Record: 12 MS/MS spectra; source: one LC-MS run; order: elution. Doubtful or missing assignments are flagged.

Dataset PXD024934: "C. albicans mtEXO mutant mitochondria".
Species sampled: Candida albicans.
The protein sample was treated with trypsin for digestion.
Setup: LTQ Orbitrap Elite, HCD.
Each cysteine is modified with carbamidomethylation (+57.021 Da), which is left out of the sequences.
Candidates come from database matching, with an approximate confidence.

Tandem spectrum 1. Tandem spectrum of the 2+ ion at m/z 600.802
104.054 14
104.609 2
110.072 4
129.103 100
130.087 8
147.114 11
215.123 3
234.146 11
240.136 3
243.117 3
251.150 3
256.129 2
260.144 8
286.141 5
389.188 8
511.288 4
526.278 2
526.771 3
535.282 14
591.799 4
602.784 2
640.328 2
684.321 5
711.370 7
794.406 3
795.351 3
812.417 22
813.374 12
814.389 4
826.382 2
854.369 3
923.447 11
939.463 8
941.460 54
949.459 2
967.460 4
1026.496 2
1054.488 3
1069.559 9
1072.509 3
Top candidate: MKETAEAALSK plus a sodium ion in place of a proton (+21.982 Da), site not determined
Match confidence: 90%
Protein: Heat shock protein SSC1, mitochondrial (SSC1, P83784)
Residues: 152-162
Protein's organism: Candida albicans
Matched peaks: Imm-M 104.054, y1-H2O 129.103, y1-NH3 130.087, y1 147.114, y2 234.146, b2-NH3 243.117, b2 260.144, b3 389.188, y10-H2O++ 526.278, y10-NH3++ 526.771, y10++ 535.282, parent-H2O++ 591.799, y6 640.328, y7 711.370, y8-H2O 794.406, y8 812.417, a8 826.382, b8 854.369, y9-H2O 923.447, a9 939.463, y9 941.460, b9 967.460, a10 1026.496, b10 1054.488, y10 1069.559

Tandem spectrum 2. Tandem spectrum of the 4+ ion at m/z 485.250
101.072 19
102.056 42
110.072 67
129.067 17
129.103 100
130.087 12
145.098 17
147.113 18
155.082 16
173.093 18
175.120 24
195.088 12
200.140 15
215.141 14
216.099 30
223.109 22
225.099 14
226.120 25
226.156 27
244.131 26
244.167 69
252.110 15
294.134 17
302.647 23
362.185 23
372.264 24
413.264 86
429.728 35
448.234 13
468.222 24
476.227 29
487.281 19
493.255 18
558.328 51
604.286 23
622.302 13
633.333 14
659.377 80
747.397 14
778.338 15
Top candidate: ELHNQQEATNITADKPK with an M+1 precursor
Match confidence: 80%
Could also be: ELHNQQEATN[Deamidated]ITADKPK (5%); other (15%)
The extra dalton could be deamidation or an isotope peak.
Protein: Mcu1p (MCU1, Q5AKZ4)
Residues: 248-264
Protein's organism: Candida albicans
Matched peaks (best match): Imm-Q 101.072, a1 102.056, Imm-H 110.072, y1-H2O 129.103, y1-NH3 130.087, AT-CO internal 145.098, y1 147.113, AT-H2O internal 155.082, AT internal 173.093, a2 215.141, TN internal 216.099, y2-H2O 226.156, DK internal 244.131, y2 244.167, HN internal 252.110, b5-H2O++ 302.647, b3-H2O 362.185, y3 372.264, b4-H2O 476.227, LHNQ internal 493.255, y5 558.328, b5-H2O 604.286, b5 622.302, y6 659.377

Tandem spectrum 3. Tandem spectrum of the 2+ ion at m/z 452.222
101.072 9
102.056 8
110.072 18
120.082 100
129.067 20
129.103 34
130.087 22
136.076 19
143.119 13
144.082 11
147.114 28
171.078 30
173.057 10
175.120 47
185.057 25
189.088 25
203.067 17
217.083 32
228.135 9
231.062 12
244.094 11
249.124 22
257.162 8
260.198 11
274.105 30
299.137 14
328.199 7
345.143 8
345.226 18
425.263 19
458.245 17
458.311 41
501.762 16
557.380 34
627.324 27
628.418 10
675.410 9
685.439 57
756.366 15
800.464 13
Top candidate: FESDHIR
Match confidence: 95%
Molecular formula: C39H58N12O13
Theoretical neutral mass: 902.4246 Da
Backbone bonds with an ion: 4 of 6
Protein: Uncharacterized protein (CAALFM_C306050CA, A0A1D8PKI6)
Residues: 252-258
Protein's organism: Candida albicans
Residues the ladder does not order: S3-D4, H5-I6
Matched peaks: Imm-E 102.056, Imm-H 110.072, Imm-F 120.082, y1 175.120, a2 249.124, y3 425.263, y5 627.324, y6 756.366

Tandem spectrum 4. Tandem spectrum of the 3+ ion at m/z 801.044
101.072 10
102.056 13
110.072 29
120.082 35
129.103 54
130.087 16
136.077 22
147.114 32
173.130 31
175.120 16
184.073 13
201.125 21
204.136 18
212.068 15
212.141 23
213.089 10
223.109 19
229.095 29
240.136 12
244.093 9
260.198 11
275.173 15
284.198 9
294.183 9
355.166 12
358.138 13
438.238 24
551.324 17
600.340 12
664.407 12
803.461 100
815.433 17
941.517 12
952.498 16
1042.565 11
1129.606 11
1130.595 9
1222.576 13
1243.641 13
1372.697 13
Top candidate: SYTAPEATNTAAPDTGNMELFAK with an M+1 precursor
Match confidence: 50%
Could also be: other (50%)
Matched peaks: Imm-E 102.056, Imm-F 120.082, y1-H2O 129.103, y1-NH3 130.087, Imm-Y 136.077, y1 147.114, y2-NH3 201.125, a2 223.109, AAP internal 240.136, y11 1222.576

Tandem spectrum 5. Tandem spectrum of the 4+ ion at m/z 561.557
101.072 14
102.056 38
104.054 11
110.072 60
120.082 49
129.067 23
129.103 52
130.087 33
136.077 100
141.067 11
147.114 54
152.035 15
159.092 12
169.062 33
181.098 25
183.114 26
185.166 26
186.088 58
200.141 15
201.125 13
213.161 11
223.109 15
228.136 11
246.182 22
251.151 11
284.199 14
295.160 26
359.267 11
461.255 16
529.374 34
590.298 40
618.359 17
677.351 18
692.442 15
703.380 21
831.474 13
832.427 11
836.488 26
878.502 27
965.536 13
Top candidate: GQVLDMDKIQVHPTGLISYK with an M+1 precursor
Match confidence: 60%
Could also be: other (40%)
Matched peaks: Imm-Q 101.072, Imm-M 104.054, Imm-H 110.072, y1-H2O 129.103, y1-NH3 130.087, Imm-Y 136.077, y1 147.114, b2-NH3 169.062, b2 186.088, GLI internal 284.199, y8 878.502

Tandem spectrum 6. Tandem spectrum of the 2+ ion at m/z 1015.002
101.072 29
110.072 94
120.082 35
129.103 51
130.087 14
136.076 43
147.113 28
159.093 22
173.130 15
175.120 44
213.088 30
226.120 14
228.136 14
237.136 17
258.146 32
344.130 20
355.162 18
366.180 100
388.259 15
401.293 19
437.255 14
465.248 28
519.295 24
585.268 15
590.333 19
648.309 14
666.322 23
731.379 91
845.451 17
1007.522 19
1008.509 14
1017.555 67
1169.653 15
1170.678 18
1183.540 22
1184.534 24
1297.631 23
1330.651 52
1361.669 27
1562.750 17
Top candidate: VEHVSNPEQYIPDMLQK with an M+2 precursor
Match confidence: 99%
Molecular formula: C89H139N23O29S
Theoretical neutral mass: 2025.9830 Da
Backbone bonds with an ion: 9 of 16
Protein: Nucleolar GTP-binding protein 2 (NOG2, A0A1D8PQ82)
Residues: 390-406
Protein's organism: Candida albicans
Residues the ladder does not order: V1-H3, S5-N6, P7-Q9, P12-D13, L15-Q16
Matched peaks: Imm-Q 101.072, Imm-H 110.072, y1-H2O 129.103, y1-NH3 130.087, Imm-Y 136.076, y1 147.113, PD internal 213.088, HV internal 237.136, y2-NH3 258.146, PDM internal 344.130, PEQ internal 355.162, b3 366.180, y3 388.259, a4 437.255, b4 465.248, y4 519.295, PDMLQ internal 585.268, b6-H2O 648.309, b6 666.322, y6 731.379, y8 1007.522, b10 1183.540, b10 isotope 1184.534, y11 1361.669, y13 1562.750

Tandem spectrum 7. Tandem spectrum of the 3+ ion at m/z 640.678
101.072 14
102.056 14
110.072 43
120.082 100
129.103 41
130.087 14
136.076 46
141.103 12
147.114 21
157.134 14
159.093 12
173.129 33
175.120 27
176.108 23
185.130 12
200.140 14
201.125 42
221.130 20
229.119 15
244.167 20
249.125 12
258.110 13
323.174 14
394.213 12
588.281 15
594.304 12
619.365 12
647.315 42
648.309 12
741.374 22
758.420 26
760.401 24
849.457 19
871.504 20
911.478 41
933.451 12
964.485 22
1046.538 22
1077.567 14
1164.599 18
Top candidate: SSLYHPTFLILGANNSGK with an M+1 precursor
Match confidence: 90%
Molecular formula: C87H135N23O26
Theoretical neutral mass: 1917.9949 Da
Backbone bonds with an ion: 6 of 17
Protein: Signal recognition particle receptor subunit beta (CAALFM_CR07660CA, Q59N43)
Residues: 41-58
Protein's organism: Candida albicans
Residues the ladder does not order: S1-H5, P6-F8, G12-G17
Matched peaks: Imm-H 110.072, Imm-F 120.082, y1-H2O 129.103, y1-NH3 130.087, Imm-Y 136.076, y1 147.114, b5 588.281, y7 647.315, y8 760.401, b8 933.451, b9 1046.538

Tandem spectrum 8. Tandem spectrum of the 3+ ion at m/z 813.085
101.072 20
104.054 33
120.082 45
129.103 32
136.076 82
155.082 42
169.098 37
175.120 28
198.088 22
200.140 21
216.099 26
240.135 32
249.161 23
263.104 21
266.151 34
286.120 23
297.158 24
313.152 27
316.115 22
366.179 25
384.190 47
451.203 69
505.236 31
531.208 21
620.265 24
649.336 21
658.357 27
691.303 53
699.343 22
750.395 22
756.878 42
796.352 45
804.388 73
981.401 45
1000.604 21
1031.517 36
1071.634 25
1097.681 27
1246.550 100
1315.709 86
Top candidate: SKYPNNEPVYLVNILADSEGGR with an M+2 precursor
Match confidence: 90%
Molecular formula: C107H167N29O36
Theoretical neutral mass: 2434.2129 Da
Backbone bonds with an ion: 6 of 21
Protein: Thioredoxin domain-containing protein (CAALFM_CR03000CA, A0A1D8PSD5)
Residues: 99-120
Protein's organism: Candida albicans
Residues the ladder does not order: S1-V12, N13-I14, S18-G21
Matched peaks: Imm-Y 136.076, y1 175.120, y5 505.236, y6 620.265, y7 691.303, y8 804.388, y10 1031.517

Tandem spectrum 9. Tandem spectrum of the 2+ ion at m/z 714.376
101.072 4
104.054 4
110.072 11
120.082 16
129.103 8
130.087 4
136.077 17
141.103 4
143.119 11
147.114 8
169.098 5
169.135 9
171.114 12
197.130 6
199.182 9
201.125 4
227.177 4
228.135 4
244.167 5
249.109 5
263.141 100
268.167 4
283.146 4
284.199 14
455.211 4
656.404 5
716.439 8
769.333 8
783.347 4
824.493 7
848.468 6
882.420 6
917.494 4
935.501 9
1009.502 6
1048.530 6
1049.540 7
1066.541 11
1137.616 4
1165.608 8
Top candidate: GIILGDAAHSMVPF
Match confidence: 85%
Could also be: other (15%)
Molecular formula: C65H102N16O18S
Theoretical neutral mass: 1426.7279 Da
Backbone bonds with an ion: 6 of 13
Protein: Kynurenine 3-monooxygenase (BNA4, Q5A7M3)
Residues: 305-318
Protein's organism: Candida albicans
Residues the ladder does not order: G1-I2, L4-H9, P13-F14
Matched peaks: Imm-M 104.054, Imm-H 110.072, Imm-F 120.082, a2 143.119, VP-CO internal 169.135, b2 171.114, VP internal 197.130, II-CO internal 199.182, II internal 227.177, y2 263.141, b3 284.199, HSMV internal 455.211, b9 848.468, b10-H2O 917.494, b10 935.501, b11-H2O 1048.530, b11-H2O isotope 1049.540, b11 1066.541, a12 1137.616, b12 1165.608

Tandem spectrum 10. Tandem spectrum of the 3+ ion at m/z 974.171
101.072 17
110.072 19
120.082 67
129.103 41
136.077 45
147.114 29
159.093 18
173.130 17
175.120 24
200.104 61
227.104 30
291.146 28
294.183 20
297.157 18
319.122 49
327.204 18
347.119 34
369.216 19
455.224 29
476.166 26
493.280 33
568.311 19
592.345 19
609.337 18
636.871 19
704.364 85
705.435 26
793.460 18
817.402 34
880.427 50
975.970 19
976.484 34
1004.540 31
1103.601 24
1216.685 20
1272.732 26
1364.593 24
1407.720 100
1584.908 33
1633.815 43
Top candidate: CWEQIETNKDLDLPTQQILVAQFK with an M+3 precursor
Match confidence: 85%
Could also be: other (15%)
Molecular formula: C130H205N33O41S
Theoretical neutral mass: 2916.4691 Da
Backbone bonds with an ion: 8 of 23
Protein: Protein SEY1 (SEY1, Q9C0L9)
Residues: 300-323
Protein's organism: Candida albicans
Residues the ladder does not order: C1-W2, Q4-L13, P14-I18, A21-Q22
Matched peaks: Imm-Q 101.072, Imm-F 120.082, y1-H2O 129.103, y1 147.114, Imm-W 159.093, y2 294.183, a2 319.122, b2 347.119, PTQQ internal 455.224, b3 476.166, y4 493.280, PTQQI internal 568.311, y5 592.345, y11++ 636.871, y6 705.435, y11 1272.732

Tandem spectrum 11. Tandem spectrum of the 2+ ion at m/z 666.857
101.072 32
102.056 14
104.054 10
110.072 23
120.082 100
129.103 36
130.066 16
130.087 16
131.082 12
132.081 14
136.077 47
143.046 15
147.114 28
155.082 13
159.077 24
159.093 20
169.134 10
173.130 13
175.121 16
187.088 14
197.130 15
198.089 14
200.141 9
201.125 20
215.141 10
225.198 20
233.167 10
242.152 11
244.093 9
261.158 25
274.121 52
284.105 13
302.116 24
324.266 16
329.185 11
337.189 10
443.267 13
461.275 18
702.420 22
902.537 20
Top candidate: DWQSILQSLNK with an M+1 precursor
Match confidence: 99%
Molecular formula: C59H94N16O19
Theoretical neutral mass: 1330.6881 Da
Backbone bonds with an ion: 6 of 10
Protein: ATPase synthesis protein 25, mitochondrial (ATP25, Q59UH7)
Residues: 483-493
Protein's organism: Candida albicans
Residues the ladder does not order: D1-W2, S4-I5, L6-Q7, S8-L9
Matched peaks: Imm-Q 101.072, y1-H2O 129.103, y1-NH3 130.087, y1 147.114, Imm-W 159.093, y2 261.158, a2 274.121, b2-H2O 284.105, b2 302.116, QSI internal 329.185, y4-H2O 443.267, y4 461.275, y6 702.420, y8 902.537

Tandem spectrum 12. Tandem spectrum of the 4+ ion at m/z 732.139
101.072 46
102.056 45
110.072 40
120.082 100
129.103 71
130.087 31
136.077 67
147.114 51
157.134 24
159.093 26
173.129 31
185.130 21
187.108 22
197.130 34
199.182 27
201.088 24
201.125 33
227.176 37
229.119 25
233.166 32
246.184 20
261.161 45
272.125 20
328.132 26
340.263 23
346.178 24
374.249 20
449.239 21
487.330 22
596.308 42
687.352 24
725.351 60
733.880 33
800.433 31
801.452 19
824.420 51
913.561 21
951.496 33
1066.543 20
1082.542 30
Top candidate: ALQFNPDNRPTATELLN[Deamidated]DPWLVSIAK with an M+1 precursor
Match confidence: 35%
Could also be: ALQFN[Deamidated]PDNRPTATELLNDPWLVSIAK with an M+1 precursor (10%); ALQFNPDN[Deamidated]RPTATELLNDPWLVSIAK with an M+1 precursor (10%); other (45%)
Matched peaks (best match): Imm-Q 101.072, Imm-E 102.056, Imm-F 120.082, y1-H2O 129.103, y1-NH3 130.087, y1 147.114, a2 157.134, Imm-W 159.093, b2 185.130, y2-NH3 201.125, y14++ 800.433, y8 913.561